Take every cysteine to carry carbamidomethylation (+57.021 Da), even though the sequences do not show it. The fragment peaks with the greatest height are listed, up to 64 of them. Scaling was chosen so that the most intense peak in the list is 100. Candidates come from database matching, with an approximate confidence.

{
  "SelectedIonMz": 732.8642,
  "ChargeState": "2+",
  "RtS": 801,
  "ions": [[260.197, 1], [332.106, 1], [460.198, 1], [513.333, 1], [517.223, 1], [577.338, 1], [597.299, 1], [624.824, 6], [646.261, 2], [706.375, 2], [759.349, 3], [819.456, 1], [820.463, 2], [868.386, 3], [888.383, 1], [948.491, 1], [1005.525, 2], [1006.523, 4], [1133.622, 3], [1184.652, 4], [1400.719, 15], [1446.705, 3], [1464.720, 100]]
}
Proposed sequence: TDDKGELEAVM[+15.9949]LK, confident
Modifications: oxidation on M11; Chemical formula: C61H105N15O24S; Theoretical neutral mass: 1463.7178 Da; Precursor mass error: -2.7 ppm; Intensity explained: 81%; Backbone bonds with an ion: 8 of 12; Taxon: Akkermansia muciniphila
Assigned peaks: 1464.720 is parent; 624.824 is y11++; 1133.622 is y10; 759.349 is b7; 646.261 is b6; 706.375 is y6; 1005.525 is y9; 260.197 is y2; 819.456 is y7; 948.491 is y8; 332.106 is b3; 460.198 is b4; 577.338 is y5; 517.223 is b5; 513.333 is y5-CH4SO; 888.383 is b8

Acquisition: Organism(s): Akkermansia muciniphila ATCC BAA-835. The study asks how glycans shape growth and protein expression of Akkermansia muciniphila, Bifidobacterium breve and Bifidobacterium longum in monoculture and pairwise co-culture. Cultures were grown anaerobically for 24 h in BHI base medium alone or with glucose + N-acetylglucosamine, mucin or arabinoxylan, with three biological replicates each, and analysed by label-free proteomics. Cleavage enzyme: trypsin. Instrument for these spectra: timsTOF Pro.